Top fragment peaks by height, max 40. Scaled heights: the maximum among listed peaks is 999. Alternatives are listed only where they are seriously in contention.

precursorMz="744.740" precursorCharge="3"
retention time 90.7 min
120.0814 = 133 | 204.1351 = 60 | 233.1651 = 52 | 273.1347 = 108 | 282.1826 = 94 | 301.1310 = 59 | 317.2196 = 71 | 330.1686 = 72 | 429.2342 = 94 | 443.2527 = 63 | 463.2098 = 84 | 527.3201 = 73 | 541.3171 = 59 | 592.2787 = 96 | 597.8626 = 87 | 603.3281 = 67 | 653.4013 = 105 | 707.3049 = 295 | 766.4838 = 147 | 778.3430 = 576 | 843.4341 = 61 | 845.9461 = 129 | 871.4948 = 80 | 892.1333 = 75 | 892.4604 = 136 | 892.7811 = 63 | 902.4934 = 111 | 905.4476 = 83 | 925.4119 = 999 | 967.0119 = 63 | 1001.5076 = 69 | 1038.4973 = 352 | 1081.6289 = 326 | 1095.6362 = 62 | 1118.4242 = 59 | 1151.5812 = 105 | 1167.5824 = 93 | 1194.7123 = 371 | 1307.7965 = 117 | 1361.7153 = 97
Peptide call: VSLELGGKSPLLIFADC(cam)DLGK, 0.99
Modified residues: carbamidomethylation on C17 | Chemical formula: C100H166N24O31S | Theoretical neutral mass: 2231.1872 Da | Measured neutral mass: 2231.198 Da
Peak assignments: y(2) at 204.14; y(3) at 317.22; y(5) at 592.28; y(6) at 707.30; y(7) at 778.34; y(8) at 925.41; y(8) 2+ at 463.21; y(9) at 1038.50; y(10) at 1151.58; y(12) at 1361.72; y(16) 2+ at 845.95; y(17) 2+ at 902.49; y(18) 2+ at 967.01; b(4) at 429.23; b(9) at 871.49; b(11) at 1081.63; b(11) 2+ at 541.32; b(12) at 1194.71; b(12) 2+ at 597.86; b(13) at 1307.80; b(3)-H2O at 282.18; int SLE at 330.17; int SLEL at 443.25; Imm-F at 120.08

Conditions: Protease: trypsin. Fragmentation: HCD; instrument: Orbitrap Fusion Lumos.